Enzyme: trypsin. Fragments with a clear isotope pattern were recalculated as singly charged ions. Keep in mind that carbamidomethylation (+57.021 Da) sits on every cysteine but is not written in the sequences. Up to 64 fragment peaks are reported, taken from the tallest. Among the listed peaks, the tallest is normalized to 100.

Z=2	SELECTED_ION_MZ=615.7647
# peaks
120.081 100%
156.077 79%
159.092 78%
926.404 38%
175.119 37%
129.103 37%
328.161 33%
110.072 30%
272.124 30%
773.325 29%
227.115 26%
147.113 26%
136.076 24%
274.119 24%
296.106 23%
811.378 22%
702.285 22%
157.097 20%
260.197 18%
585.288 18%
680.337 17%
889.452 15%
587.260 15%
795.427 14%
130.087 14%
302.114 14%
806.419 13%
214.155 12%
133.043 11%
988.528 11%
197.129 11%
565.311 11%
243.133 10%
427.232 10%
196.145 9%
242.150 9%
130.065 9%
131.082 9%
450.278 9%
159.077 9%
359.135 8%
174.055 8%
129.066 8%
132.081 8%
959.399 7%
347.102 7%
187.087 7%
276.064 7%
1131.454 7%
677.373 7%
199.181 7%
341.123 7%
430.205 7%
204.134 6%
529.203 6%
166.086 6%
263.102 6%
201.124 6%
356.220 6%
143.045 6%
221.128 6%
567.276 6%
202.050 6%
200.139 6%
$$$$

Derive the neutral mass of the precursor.
Multiplying (m/z − 1.00728) by 2 gives a neutral mass of 1229.515 Da.

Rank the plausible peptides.
VGDWADCVTAH - 99%

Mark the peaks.
y1+ at 156.077 | y2+ at 227.115 | y3+ at 328.161 | y4+ at 427.232 | y5+ at 587.260 | y6+ at 702.285 | y7+ at 773.325 | y8+ at 959.399 | y10+ at 1131.454 | b2+ at 157.097 | b3+ at 272.124 | a2+ at 129.103 | int(ADC) at 347.102 | int(GDW) at 359.135 | imm. H at 110.072 | imm. C(cam) at 133.043 | imm. W at 159.092